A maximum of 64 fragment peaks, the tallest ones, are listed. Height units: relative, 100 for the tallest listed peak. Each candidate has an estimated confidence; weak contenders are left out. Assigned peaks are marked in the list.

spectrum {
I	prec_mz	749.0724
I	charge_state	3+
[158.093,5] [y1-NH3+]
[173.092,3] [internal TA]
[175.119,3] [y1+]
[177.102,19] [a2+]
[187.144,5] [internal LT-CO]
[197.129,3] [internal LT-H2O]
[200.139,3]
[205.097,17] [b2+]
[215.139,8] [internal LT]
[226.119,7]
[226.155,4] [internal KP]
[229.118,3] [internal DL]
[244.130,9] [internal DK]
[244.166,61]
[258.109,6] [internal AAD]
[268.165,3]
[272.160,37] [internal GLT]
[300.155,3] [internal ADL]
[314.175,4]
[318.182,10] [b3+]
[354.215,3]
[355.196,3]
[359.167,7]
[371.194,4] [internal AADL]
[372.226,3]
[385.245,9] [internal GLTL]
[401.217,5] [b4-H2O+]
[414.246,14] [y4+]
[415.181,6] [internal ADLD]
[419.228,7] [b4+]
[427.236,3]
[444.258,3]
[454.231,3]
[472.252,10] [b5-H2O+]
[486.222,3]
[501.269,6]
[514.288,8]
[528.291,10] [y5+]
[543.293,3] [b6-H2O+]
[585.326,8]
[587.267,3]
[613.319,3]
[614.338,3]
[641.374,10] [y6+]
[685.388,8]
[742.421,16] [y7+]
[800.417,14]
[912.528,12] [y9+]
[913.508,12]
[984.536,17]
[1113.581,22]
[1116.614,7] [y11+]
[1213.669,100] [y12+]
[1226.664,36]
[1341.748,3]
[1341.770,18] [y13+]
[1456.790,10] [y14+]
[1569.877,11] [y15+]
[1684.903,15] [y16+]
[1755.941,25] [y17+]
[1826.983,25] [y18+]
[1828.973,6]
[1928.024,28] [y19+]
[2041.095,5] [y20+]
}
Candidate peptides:
1. GFLTAADLDKPGFGLTLNPAAR - 99%
Formula: C102H161N27O30; Calculated mass: 2244.1903 Da; Bonds covered: 16 of 21; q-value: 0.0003; Residues the ladder does not order: G1-F2, G12-F13, G14-L15, P19-A21

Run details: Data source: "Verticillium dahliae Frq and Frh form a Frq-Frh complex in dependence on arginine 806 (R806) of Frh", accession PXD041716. Sample species: Verticillium dahliae JR2. Conditions of this sample: strain: JR2; material: mycelium; medium: simulated xylem medium; time: 2 days; extract: GFP pull-down eluate. Proteolysis: trypsin. Acquisition instrument: Q Exactive HF. Where isotope peaks gave a fragment's charge, it was converted to its singly charged m/z.